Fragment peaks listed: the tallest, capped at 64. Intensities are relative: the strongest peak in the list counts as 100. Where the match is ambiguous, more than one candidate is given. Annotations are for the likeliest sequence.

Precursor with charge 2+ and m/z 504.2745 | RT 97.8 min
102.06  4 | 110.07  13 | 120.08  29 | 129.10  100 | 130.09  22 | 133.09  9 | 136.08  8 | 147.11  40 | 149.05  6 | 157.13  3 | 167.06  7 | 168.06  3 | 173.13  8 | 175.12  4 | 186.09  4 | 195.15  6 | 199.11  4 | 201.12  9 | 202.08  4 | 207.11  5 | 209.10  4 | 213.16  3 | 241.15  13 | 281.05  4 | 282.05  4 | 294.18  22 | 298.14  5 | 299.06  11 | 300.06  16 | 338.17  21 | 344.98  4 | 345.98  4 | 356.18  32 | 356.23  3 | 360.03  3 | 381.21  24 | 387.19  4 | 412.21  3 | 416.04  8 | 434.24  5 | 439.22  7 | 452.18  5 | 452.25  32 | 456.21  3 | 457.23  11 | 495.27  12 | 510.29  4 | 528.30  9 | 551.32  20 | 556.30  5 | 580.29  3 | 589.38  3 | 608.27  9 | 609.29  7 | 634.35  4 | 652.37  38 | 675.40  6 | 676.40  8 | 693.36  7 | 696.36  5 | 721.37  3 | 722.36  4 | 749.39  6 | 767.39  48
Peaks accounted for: 110.07 (immonium H), 120.08 (immonium F), 129.10 (y1-H2O), 130.09 (y1-NH3), 147.11 (y1), 294.18 (y2), 381.21 (y3), 439.22 (b4-H2O), 457.23 (b4), 495.27 (parent-H2O++), 551.32 (y5), 696.36 (b7-H2O)
Top candidate: S[-18.0106]LHHLGSFK [likely]
Precursor neutral mass: 1006.534 Da

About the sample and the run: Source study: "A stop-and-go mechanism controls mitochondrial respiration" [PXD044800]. Derived from Saccharomyces cerevisiae. Conditions of this sample: material: mitochondria. The protease here was trypsin. Analysis was carried out on Orbitrap Exploris 480.